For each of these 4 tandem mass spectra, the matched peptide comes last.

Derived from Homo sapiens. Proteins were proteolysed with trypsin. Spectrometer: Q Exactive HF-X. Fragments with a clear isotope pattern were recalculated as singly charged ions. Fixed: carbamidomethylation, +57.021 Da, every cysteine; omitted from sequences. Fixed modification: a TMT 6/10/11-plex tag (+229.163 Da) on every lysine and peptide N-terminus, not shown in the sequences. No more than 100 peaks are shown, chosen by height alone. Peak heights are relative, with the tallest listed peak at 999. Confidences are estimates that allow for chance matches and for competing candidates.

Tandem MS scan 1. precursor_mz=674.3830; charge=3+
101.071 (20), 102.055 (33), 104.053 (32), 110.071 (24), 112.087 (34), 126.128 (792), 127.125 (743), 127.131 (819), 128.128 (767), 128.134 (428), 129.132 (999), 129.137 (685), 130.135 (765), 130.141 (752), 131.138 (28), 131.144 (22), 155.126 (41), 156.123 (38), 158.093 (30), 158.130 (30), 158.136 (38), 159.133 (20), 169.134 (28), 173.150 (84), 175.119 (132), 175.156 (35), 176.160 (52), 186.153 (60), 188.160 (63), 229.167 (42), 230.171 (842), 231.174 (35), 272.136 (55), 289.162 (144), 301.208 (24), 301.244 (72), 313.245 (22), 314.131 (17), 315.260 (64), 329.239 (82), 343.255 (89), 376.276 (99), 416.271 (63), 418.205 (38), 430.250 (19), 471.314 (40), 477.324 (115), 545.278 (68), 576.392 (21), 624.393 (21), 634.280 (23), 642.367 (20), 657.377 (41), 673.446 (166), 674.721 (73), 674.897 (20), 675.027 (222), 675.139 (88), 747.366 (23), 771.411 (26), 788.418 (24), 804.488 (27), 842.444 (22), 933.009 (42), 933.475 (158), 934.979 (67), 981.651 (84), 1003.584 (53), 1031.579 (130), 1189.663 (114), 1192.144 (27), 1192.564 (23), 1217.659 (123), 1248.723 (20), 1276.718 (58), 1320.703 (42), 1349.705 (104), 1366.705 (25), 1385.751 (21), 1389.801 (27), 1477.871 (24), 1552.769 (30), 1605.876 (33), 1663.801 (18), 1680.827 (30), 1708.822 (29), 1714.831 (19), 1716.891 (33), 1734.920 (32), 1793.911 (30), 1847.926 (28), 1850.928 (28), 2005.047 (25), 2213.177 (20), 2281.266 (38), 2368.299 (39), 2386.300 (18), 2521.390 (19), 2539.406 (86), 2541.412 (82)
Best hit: AEDKEWMPVTK
Probability correct: 90%
Peak assignments: y(1) +K 376.276, y(2) +T 477.324, y(3) +V 576.392, y(5) +MP 804.488, b(1) +A 301.208, b(2) +E 430.250, b(3) +D 545.278, b(5) +KE 1031.579, b(6) +W 1217.659, a(5) 1003.584, a(6) 1189.663, imm(E) 102.055, imm(M) 104.053, cleaved tag 230.171, reporter 126.128, reporter 127.125, reporter 127.131, reporter 128.128, reporter 128.134, reporter 129.132, reporter 129.137, reporter 130.135, reporter 130.141, reporter 131.138, reporter 131.144, cleaved tag M+1 231.174

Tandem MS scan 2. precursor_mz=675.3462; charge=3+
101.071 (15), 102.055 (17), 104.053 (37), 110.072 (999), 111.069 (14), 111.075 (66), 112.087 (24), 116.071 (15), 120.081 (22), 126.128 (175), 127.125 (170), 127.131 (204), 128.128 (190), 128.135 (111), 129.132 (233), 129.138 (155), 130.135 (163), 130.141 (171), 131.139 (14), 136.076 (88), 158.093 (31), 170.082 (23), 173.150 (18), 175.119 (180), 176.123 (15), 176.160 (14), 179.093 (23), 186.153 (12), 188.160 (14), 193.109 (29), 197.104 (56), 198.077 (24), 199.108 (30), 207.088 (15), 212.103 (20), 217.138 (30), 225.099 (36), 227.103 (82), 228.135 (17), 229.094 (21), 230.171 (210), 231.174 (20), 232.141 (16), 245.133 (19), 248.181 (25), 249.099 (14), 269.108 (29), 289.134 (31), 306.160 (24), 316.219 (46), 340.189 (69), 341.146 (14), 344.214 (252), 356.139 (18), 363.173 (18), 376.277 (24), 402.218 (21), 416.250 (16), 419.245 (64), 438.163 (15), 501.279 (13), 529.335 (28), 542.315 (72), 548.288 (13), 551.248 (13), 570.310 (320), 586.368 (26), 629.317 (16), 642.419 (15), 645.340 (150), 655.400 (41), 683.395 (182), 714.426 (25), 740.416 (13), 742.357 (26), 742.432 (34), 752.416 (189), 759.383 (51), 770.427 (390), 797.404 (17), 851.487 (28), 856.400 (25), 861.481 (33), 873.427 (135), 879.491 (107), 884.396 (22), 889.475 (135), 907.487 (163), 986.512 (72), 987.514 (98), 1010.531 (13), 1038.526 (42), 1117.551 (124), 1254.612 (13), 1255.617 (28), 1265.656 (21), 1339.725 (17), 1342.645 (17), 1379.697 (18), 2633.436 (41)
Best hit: NPEISHMLNNPELMR
Probability correct: 99%
Peak assignments: y(1) +R 175.119, y(2) +M 306.160, y(3) +L 419.245, y(4) +E 548.288, y(5) +P 645.340, y(6) +N 759.383, y(7) +N 873.427, y(8) +L 986.512, y(9) +M 1117.551, y(10) +H 1254.612, b(1) +N 344.214, b(3) +PE 570.310, b(4) +I 683.395, b(5) +S 770.427, b(6) +H 907.487, b(7) +M 1038.526, b(9) +LN 1265.656, b(10) +N 1379.697, y(1)-NH3 158.093, y(2)-NH3 289.134, y(3)-NH3 402.218, y(6)-NH3 742.357, y(7)-NH3 856.400, b(5)-H2O 752.416, b(6)-H2O 889.475, a(1) 316.219, a(3) 542.315, a(4) 655.400, a(5) 742.432, a(6) 879.491, a(7) 1010.531, internal SH-CO 197.104, internal PE-CO 199.108, internal SH-H2O 207.088, internal NP 212.103, internal ML-CO 217.138, internal SH 225.099, internal PE 227.103, internal LN 228.135, internal NN 229.094, internal ML 245.133, internal HM 269.108, internal PEI 340.189, internal NPE 341.146, internal SHM 356.139, imm(E) 102.055, imm(M) 104.053, imm(H) 110.072, imm(R-NH3) 112.087, cleaved tag 230.171, reporter 126.128, reporter 127.125, reporter 127.131, reporter 128.128, reporter 128.135, reporter 129.132, reporter 129.138, reporter 130.135, reporter 130.141, reporter 131.139, imm(H) M+1 111.075, y(1) M+1 176.123, cleaved tag M+1 231.174

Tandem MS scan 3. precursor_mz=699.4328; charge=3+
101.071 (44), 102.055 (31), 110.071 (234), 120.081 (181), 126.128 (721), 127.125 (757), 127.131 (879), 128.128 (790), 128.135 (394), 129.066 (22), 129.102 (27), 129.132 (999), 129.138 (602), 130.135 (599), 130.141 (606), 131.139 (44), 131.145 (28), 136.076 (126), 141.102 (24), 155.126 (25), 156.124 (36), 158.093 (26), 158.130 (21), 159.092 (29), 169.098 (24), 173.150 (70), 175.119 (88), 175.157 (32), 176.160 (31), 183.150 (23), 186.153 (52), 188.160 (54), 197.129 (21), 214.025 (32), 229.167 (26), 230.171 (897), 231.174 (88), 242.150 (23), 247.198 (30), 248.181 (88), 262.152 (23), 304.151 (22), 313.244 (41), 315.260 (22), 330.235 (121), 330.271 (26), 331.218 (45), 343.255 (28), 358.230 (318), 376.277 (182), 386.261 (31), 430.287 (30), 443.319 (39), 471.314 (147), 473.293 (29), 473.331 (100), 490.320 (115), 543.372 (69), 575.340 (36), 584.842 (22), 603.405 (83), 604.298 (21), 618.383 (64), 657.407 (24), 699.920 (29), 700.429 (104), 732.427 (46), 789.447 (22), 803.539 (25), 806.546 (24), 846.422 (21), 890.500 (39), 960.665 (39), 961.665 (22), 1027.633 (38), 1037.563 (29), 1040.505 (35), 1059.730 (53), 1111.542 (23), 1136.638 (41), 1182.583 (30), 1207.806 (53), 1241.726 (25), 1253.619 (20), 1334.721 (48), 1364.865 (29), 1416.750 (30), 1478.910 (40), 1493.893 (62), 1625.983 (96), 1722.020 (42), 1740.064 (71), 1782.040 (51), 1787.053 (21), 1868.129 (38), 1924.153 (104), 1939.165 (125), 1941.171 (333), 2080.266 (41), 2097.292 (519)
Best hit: QIFNGTFVKLNK
Probability correct: 99%
Peak assignments: y(1) +K 376.277, y(2) +N 490.320, y(3) +L 603.405, y(4) +K 960.665, y(5) +V 1059.730, y(8) +GTF 1364.865, y(9) +N 1478.910, y(10) +F 1625.983, b(1) +Q 358.230, b(2) +I 471.314, b(3) +F 618.383, b(4) +N 732.427, b(5) +G 789.447, b(6) +T 890.500, b(7) +F 1037.563, b(8) +V 1136.638, b(9) +K 1493.893, y(2)-NH3 473.293, a(1) 330.235, a(2) 443.319, imm(Q) 101.071, imm(F) 120.081, cleaved tag 230.171, reporter 126.128, reporter 127.125, reporter 127.131, reporter 128.128, reporter 128.135, reporter 129.132, reporter 129.138, reporter 130.135, reporter 130.141, reporter 131.139, reporter 131.145, cleaved tag M+1 231.174, y(4) M+1 961.665

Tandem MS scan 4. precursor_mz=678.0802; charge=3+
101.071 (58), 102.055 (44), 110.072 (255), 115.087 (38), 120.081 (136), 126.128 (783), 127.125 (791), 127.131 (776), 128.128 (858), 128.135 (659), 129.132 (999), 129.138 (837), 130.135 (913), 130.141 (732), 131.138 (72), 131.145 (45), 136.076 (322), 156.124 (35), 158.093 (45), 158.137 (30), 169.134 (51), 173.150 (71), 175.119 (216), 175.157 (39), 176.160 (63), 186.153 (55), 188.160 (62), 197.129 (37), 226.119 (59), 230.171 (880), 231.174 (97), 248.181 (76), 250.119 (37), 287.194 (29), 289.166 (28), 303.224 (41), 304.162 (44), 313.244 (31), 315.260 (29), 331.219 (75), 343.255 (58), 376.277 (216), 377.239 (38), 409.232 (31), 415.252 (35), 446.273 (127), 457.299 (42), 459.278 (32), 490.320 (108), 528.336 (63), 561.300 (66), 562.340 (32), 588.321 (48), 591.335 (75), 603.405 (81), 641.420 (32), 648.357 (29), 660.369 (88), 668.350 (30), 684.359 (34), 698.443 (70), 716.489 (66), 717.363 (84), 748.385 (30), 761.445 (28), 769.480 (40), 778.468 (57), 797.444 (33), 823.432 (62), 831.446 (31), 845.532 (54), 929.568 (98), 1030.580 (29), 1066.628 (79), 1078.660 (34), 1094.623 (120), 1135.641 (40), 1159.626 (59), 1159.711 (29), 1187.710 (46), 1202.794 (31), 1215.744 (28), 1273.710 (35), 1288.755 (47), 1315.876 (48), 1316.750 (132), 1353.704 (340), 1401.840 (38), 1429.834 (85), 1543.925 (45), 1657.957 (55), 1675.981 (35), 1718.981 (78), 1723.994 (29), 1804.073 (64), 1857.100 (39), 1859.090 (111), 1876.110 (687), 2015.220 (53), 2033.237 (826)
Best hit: TQEELKELLNK
Probability correct: 90%
Peak assignments: y(1) +K 376.277, y(2) +N 490.320, y(3) +L 603.405, y(4) +L 716.489, y(5) +E 845.532, y(6) +K 1202.794, y(7) +L 1315.876, b(1) +T 331.219, b(2) +Q 459.278, b(3) +E 588.321, b(4) +E 717.363, b(6) +LK 1187.710, b(7) +E 1316.750, b(8) +L 1429.834, a(1) 303.224, a(6) 1159.711, a(7) 1288.755, a(8) 1401.840, imm(Q) 101.071, imm(E) 102.055, cleaved tag 230.171, reporter 126.128, reporter 127.125, reporter 127.131, reporter 128.128, reporter 128.135, reporter 129.132, reporter 129.138, reporter 130.135, reporter 130.141, reporter 131.138, reporter 131.145, cleaved tag M+1 231.174